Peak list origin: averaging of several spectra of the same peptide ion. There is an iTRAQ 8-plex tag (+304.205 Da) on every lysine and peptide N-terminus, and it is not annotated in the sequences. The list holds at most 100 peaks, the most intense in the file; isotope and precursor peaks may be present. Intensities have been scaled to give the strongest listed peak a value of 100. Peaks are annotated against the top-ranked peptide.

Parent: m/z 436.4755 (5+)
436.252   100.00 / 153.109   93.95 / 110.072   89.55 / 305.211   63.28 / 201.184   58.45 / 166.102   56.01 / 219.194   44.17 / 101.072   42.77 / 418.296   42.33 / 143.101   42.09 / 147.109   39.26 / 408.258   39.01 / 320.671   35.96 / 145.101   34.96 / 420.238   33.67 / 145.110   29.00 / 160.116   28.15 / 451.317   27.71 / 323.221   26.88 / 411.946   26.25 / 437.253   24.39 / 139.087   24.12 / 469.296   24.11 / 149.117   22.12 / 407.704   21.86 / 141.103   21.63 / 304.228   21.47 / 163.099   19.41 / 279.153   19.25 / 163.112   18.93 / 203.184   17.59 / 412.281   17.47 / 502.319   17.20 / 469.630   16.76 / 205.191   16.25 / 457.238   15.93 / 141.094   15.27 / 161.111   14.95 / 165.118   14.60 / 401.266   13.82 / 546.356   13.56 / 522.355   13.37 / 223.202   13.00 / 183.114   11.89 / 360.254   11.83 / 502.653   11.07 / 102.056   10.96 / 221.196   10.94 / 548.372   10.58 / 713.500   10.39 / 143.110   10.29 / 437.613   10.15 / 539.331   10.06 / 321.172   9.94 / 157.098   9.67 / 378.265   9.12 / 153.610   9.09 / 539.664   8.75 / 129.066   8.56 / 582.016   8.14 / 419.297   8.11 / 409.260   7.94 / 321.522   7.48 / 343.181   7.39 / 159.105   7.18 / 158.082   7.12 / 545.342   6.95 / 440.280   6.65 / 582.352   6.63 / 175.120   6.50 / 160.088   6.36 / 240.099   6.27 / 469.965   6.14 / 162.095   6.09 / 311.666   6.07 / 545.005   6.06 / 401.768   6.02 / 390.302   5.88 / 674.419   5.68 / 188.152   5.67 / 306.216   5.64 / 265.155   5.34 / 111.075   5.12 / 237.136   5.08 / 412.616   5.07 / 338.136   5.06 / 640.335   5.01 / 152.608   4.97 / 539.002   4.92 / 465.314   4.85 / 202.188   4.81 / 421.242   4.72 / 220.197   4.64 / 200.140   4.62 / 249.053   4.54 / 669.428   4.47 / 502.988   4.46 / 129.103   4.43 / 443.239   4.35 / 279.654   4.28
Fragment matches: 305.211 [cleaved tag], 101.072 [imm. Q], 418.296 [b(1)], 451.317 [y(1)], 411.946 [y(5)³⁺], 469.296 [y(7)³⁺], 412.281 [y(5)³⁺ isotope], 502.319 [y(8)³⁺], 469.630 [y(7)³⁺ isotope], 401.266 [y(4)²⁺], 546.356 [b(2)], 502.653 [y(8)³⁺ isotope], 548.372 [y(2)], 419.297 [b(1) isotope], 545.342 [prec⁴⁺], 469.965 [y(7)³⁺ 2nd isotope], 545.005 [y(9)³⁺], 401.768 [y(4)²⁺ isotope], 390.302 [a(1)], 674.419 [b(3)], 306.216 [cleaved tag isotope], 412.616 [y(5)³⁺ 2nd isotope], 502.988 [y(8)³⁺ 2nd isotope]
Best candidate: LQQVGDKPRPK (confidence 0.90)
Share of listed intensity explained: 22%
Species: Escherichia coli
Stretches of unproven order: G5-D6, P8-R9

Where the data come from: Sample species: Escherichia coli. Fragmentation technique: HCD.